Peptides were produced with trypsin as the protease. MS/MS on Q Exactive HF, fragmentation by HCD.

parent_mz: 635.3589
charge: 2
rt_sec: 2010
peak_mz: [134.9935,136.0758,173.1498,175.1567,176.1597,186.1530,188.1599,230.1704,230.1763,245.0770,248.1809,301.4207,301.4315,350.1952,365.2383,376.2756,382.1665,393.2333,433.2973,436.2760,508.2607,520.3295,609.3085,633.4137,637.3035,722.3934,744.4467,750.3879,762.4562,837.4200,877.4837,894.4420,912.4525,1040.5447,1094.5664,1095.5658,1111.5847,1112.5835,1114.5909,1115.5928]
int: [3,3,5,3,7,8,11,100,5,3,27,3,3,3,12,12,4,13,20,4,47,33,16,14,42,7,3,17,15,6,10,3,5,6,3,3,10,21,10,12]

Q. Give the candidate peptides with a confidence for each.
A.
1. [TMT6plex]-YDEISGK[TMT6plex] (confidence 99%)

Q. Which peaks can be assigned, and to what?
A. 136.08 [imm Y], 230.17 [whole tag], 245.08 [internal DE], 365.24 [a1], 376.28 [y1], 393.23 [b1], 433.30 [y2], 508.26 [b2], 520.33 [y3], 609.31 [a3], 633.41 [y4], 637.30 [b3], 722.39 [a4], 744.45 [y5-H2O], 750.39 [b4], 762.46 [y5], 837.42 [b5], 877.48 [y6], 894.44 [b6]

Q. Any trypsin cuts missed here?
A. None were missed.